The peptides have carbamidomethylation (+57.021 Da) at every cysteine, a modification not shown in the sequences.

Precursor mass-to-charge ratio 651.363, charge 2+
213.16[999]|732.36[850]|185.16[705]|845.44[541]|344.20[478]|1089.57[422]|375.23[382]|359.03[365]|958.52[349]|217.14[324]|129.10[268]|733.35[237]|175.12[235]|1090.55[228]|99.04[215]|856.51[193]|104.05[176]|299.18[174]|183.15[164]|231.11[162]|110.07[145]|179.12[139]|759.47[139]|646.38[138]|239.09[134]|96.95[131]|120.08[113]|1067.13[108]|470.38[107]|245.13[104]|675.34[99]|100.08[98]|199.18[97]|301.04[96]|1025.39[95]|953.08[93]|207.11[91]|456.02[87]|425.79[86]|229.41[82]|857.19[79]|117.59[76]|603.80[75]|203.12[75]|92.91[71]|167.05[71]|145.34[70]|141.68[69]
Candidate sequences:
- IVMLLGNADSIR	99%
Molecular formula: C56H100N16O17S; Backbone bonds with an ion: 7 of 11; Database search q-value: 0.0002; Protein: Aspartate--tRNA(Asp/Asn) ligase (aspS, A0A0K2GA72); Residues: 538-549; Taxon: Nitrospira moscoviensis; Neutral mass: 1300.711 Da
Fragment annotation: 175.12 [y1]; 375.23 [y3]; 675.34 [y6]; 732.36 [y7]; 845.44 [y8]; 958.52 [y9]; 1089.57 [y10]; 213.16 [b2]; 344.20 [b3]; 185.16 [a2]; 203.12 [int. VM-CO]; 217.14 [int. ML-CO]; 231.11 [int. VM]; 245.13 [int. ML]; 104.05 [Imm-M]

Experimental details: Derived from Nitrospira moscoviensis. The sample: run type: fraction series; strain: M-1; genome: NZ_CP011801.1; material: cells; medium: NOB mineral salts medium with nitrite; setting: membrane bioreactor, steady state; extract: soluble protein fraction, high pH reversed-phase fractionated; fraction: high pH fraction 7. Cleavage enzyme: trypsin. Recorded on Q Exactive.